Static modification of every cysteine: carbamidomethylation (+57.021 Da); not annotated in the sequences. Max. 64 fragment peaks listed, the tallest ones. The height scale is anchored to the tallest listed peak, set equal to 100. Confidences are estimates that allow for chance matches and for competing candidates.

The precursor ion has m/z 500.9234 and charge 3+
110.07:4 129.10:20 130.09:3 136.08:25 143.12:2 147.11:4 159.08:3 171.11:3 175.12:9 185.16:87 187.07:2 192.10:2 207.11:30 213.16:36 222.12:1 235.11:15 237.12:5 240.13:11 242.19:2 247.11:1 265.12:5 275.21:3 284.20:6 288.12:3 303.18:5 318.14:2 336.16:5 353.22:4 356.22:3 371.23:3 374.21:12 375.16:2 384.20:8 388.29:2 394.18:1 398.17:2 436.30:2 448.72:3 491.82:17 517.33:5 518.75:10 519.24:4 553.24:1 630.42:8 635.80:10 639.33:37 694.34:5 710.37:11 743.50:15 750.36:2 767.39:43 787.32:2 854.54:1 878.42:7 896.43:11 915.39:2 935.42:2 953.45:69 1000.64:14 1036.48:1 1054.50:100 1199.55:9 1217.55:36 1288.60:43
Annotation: 175.12 y1; 303.18 y2; 374.21 y3; 639.33 y5; 710.37 y6; 767.39 y7; 384.20 y7(2+); 896.43 y8; 448.72 y8(2+); 953.45 y9; 1054.50 y10; 1288.60 y12; 694.34 y13(2+); 213.16 b2; 284.20 b3; 750.36 y7-NH3; 878.42 y8-H2O; 1036.48 y10-H2O; 518.75 y10-H2O(2+); 519.24 y10-NH3(2+); 1199.55 y11-H2O; 635.80 y12-H2O(2+); 185.16 a2; 143.12 int(VA-CO); 159.08 int(TG); 171.11 int(VA); 187.07 int(GE); 207.11 int(AY-CO); 235.11 int(AY); 237.12 int(YT-CO); 247.11 int(YT-H2O); 265.12 int(YT); 288.12 int(TGE); 318.14 int(AYT-H2O); 336.16 int(AYT); 394.18 int(GAHQ); 110.07 imm(H); 136.08 imm(Y)
Putative peptide: IVAYTGEGAHQAQR - 0.99
Precursor mass error: +0.2 ppm | Share of listed intensity explained: 79% | Bonds covered: 12 of 13 | Source protein: Alanine--tRNA ligase (ALA1, A0A8S8ZG11) | Neutral mass: 1499.748 Da | Stretches of unproven order: H10-Q11

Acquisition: organism=Sordaria macrospora. Conditions of this sample: strain: R19027 (wild type); genotype: wild type; genome: PRJNA391581; material: mycelium; time: 7 days; medium: BMM liquid medium; method: trypsin digestion, pH 8. Protein digestion was performed with trypsin.